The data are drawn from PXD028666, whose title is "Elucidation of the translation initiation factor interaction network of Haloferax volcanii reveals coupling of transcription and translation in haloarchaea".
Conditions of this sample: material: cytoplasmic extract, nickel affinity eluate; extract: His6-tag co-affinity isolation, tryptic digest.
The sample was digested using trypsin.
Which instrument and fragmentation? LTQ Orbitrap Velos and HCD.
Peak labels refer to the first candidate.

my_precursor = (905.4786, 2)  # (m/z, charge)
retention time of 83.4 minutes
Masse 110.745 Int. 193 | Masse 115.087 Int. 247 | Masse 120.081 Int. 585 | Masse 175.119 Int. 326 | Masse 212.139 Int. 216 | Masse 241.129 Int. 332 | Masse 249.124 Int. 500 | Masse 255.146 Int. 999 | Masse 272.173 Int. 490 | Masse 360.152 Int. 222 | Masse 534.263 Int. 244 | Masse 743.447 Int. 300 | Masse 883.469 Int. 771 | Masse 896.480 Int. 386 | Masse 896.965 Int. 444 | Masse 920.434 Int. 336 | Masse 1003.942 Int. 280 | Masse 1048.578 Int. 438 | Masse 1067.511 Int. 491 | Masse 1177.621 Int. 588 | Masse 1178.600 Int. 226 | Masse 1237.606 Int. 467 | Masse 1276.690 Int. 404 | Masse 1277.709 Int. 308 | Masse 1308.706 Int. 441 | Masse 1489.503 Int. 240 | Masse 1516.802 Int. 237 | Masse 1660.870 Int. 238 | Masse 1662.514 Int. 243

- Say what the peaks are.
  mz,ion
175.119,y1
272.173,y2
743.447,y7
1048.578,y10
1177.621,y11
1276.690,y12
534.263,b4
920.434,b8
1067.511,b9
1237.606,b11
255.146,y2-NH3
1516.802,y14-NH3
360.152,b3-H2O
249.124,a2
896.480,parent-H2O(2+)
896.965,parent-NH3(2+)
120.081,immonium F

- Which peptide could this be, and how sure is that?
  EFTRVESAFIGVTTPR (confident, 99%)